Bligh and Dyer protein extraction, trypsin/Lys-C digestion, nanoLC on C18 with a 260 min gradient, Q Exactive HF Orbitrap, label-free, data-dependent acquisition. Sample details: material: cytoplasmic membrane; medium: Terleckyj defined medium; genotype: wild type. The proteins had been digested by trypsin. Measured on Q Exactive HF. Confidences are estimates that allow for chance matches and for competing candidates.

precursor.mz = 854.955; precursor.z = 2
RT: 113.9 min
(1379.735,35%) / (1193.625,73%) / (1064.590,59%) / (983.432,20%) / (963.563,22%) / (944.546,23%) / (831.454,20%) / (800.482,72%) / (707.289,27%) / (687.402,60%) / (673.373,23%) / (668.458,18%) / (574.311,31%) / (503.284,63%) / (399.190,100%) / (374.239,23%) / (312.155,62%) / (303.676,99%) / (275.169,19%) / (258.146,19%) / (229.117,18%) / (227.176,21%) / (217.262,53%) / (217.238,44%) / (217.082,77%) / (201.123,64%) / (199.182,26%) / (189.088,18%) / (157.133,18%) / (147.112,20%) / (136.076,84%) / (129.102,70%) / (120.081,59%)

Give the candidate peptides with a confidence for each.
DTLSVETYLLAEVQK (0.99)

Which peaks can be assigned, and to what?
b4-H2O = 399.190, immonium Y = 136.076, b2 = 217.082, y10 = 1193.625, y7 = 800.482, y1-H2O = 129.102, int LS = 201.123, y4 = 503.284, b3-H2O = 312.155, y6 = 687.402, y9 = 1064.590, y12 = 1379.735, y5 = 574.311, y3 = 374.239, y8 = 963.563, y1 = 147.112, y2 = 275.169, y2-NH3 = 258.146, a2 = 189.088, int VE = 229.117